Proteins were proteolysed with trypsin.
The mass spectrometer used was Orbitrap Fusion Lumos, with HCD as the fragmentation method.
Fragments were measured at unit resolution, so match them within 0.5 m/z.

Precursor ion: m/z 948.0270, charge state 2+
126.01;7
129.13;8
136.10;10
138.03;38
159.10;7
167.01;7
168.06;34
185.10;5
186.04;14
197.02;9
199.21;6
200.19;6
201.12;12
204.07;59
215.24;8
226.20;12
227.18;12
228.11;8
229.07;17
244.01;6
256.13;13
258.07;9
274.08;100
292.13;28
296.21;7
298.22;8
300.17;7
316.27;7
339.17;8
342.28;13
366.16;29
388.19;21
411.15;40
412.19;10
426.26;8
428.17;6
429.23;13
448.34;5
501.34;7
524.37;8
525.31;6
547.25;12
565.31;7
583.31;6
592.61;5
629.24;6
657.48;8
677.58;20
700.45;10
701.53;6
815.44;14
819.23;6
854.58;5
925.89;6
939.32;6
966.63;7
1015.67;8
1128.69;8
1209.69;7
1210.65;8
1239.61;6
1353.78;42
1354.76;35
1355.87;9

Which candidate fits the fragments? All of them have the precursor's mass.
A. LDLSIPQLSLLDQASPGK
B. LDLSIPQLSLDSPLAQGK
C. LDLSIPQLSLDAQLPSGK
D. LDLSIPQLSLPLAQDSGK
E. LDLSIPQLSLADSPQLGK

C
Matched b and y ion counts: 12 for A, 12 for B, 14 for C, 11 for D and 11 for E.

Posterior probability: 0.99
Peaks accounted for: y2+ = 204.07, y4+ = 388.19, y5+ = 501.34, y7+ = 700.45, y8+ = 815.44, y10+ = 1015.67, y11+ = 1128.69, y13+ = 1353.78, y13++ = 677.58, b2+ = 229.07, b3+ = 342.28, b4+ = 429.23, y1-H2O+ = 129.13, y2-H2O+ = 186.04, y3-NH3+ = 274.08, y12-NH3+ = 1239.61, b4-H2O+ = 411.15, b5-H2O+ = 524.37, a2+ = 201.12, b4-H2O+ M+1 = 412.19, y7+ M+1 = 701.53, y13+ M+1 = 1354.76